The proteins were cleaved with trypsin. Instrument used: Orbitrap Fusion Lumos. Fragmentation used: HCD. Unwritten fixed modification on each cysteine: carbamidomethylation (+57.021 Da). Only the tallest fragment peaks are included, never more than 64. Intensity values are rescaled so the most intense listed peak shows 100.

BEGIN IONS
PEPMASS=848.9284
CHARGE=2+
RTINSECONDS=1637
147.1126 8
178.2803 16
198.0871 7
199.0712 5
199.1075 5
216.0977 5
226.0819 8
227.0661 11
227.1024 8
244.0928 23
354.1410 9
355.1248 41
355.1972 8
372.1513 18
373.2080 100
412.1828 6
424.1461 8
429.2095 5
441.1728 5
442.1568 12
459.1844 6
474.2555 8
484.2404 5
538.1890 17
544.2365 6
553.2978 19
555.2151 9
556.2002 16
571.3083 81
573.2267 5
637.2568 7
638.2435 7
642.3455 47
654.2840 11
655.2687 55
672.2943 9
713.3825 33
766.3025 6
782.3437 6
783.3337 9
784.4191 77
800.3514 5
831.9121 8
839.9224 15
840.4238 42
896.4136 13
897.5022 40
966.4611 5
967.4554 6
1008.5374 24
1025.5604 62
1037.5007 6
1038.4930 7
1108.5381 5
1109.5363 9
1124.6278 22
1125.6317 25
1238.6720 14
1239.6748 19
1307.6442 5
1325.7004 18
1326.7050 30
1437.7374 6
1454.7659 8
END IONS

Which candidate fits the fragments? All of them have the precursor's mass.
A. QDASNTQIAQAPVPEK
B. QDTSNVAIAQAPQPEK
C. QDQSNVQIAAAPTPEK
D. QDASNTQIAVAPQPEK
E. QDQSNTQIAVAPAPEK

Answer: C
Ion types: b and y; matched: 3 for A, 3 for B, 18 for C, 3 for D and 9 for E.

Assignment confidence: 99%
Matched peaks:
mz,ion
147.11,y(1)
199.11,int. PT
216.10,a(2)
226.08,b(2)-H2O
227.07,b(2)-NH3
227.10,int. PE
244.09,b(2)
354.14,b(3)-H2O
355.12,b(3)-NH3
355.20,y(3)-H2O
372.15,b(3)
373.21,y(3)
429.21,int. QSNV
441.17,b(4)-H2O
442.16,b(4)-NH3
459.18,b(4)
474.26,y(4)
553.30,y(5)-H2O
555.22,b(5)-H2O
556.20,b(5)-NH3
571.31,y(5)
573.23,b(5)
642.35,y(6)
654.28,b(6)-H2O
655.27,b(6)-NH3
672.29,b(6)
713.38,y(7)
782.34,b(7)-H2O
783.33,b(7)-NH3
784.42,y(8)
800.35,b(7)
839.92,precursor-H2O^2
896.41,b(8)-NH3
897.50,y(9)
966.46,b(9)-H2O
967.46,b(9)-NH3
1008.54,y(10)-NH3
1025.56,y(10)
1037.50,b(10)-H2O
1038.49,b(10)-NH3
1108.54,b(11)-H2O
1124.63,y(11)
1125.63,y(11) M+1
1238.67,y(12)
1239.67,y(12) M+1
1325.70,y(13)